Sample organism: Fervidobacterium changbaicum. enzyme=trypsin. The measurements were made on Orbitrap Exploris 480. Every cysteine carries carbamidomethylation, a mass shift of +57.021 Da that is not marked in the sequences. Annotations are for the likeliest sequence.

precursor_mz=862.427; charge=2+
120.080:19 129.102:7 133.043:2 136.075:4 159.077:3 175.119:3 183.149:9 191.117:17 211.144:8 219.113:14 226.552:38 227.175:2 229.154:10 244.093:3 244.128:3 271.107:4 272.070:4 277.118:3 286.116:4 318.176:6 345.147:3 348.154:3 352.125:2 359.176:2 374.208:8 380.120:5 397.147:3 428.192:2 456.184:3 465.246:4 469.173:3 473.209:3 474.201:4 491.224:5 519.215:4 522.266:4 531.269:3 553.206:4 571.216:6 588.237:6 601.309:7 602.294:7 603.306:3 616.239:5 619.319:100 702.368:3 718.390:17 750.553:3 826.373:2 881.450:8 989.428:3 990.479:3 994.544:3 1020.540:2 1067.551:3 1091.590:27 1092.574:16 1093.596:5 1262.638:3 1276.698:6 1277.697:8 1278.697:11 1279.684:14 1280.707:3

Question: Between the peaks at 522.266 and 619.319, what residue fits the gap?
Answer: Subtraction gives 97.053, which matches the residue mass of proline (P) (97.053).

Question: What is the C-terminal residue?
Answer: Lysine (K).

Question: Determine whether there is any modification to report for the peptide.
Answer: No, nothing to report.

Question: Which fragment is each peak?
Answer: y6 at 619.319, y10 at 1091.590, imm(F) at 120.080, y7 at 718.390, a2 at 191.117, b2 at 219.113, PL-CO internal at 183.149, y8 at 881.450, PLY internal at 374.208, PL internal at 211.144, y1-H2O at 129.102, y6-NH3 at 602.294, y3 at 318.176, a5 at 491.224, b6-NH3 at 616.239, y5 at 522.266, b5 at 519.215, imm(Y) at 136.075, y4 at 465.246, NGN internal at 286.116, EN internal at 244.093, y2-NH3 at 244.128, b3 at 348.154, y9 at 994.544, b9-NH3 at 989.428, y12 at 1262.638, FE internal at 277.118, b8-NH3 at 826.373

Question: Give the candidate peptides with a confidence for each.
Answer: AFENGNPLYVPGFGNK
Estimated confidence: 99%

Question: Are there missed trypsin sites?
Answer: There are none.